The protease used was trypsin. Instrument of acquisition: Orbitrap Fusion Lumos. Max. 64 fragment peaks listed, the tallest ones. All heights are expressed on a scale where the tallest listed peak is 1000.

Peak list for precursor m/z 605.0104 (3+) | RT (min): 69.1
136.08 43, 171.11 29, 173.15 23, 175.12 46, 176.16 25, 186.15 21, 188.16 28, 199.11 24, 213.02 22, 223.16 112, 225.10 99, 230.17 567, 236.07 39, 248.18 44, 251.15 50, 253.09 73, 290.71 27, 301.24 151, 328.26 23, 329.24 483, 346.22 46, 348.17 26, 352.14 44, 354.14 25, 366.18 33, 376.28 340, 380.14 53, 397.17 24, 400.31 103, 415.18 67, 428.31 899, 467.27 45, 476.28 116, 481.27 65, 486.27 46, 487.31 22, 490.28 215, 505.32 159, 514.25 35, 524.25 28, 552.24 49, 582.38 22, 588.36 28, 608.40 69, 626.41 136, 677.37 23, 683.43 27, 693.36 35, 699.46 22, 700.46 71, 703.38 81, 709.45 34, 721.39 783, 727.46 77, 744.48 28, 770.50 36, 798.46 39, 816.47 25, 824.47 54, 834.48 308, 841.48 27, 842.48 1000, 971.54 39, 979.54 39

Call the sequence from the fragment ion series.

The 3+ precursor ion, m/z 605.0104, has neutral mass 1812.009 Da.

Reading from the C-terminal end, the y series starts at water plus a proton (19.018):
y1 376.28: +357.26 = K(+229.16)
y2 505.32: +129.04 = E
y4 721.39: +216.07 = a gap (could be D + T, or E + S, in either order)
y5 834.48: +113.09 = L/I
y6 971.54: +137.06 = H
MH+ exceeds the last y ion by 841.48, corresponding to a stretch that the mass alone does not identify

b series, read from the N-terminus, beginning at a proton (1.007):
b1 329.24: +328.23 = V with the terminal +229.16
b2 428.31: +99.07 = V
b4 626.41: +198.10 = a gap (could be P + T, in either order)
b5 727.46: +101.05 = T
b6 842.48: +115.02 = D
b7 979.54: +137.06 = H

That gives [+229.1629]-VV<198.10>TDHL<216.07>EK[+229.1629]; these steps do not settle the rest. I and L are not distinguished.

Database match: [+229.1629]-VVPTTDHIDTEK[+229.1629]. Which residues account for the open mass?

198.10: PT, 198.100 by calculation
216.07: DT, 216.075 by calculation
Peptide mass: 1812.003 Da (calculated).

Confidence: 0.99
Annotation: 171.11: int(PT-CO); 199.11: int(PT); 223.16: int(HI-CO); 225.10: int(DH-CO); 230.17: cleaved tag; 251.15: int(HI); 253.09: int(DH); 301.24: a1; 329.24: b1; 354.14: int(TDH); 366.18: int(DHI); 376.28: y1; 400.31: a2; 415.18: int(PTTD); 428.31: b2; 481.27: b7-H2O++; 486.27: y6++; 487.31: y2-H2O; 490.28: b7++; 505.32: y2; 552.24: int(PTTDH); 588.36: y3-H2O; 608.40: b4-H2O; 626.41: b4; 693.36: y10++; 699.46: a5; 703.38: y4-H2O; 709.45: b5-H2O; 721.39: y4; 727.46: b5; 816.47: y5-H2O; 824.47: b6-H2O; 834.48: y5; 842.48: b6; 971.54: y6; 979.54: b7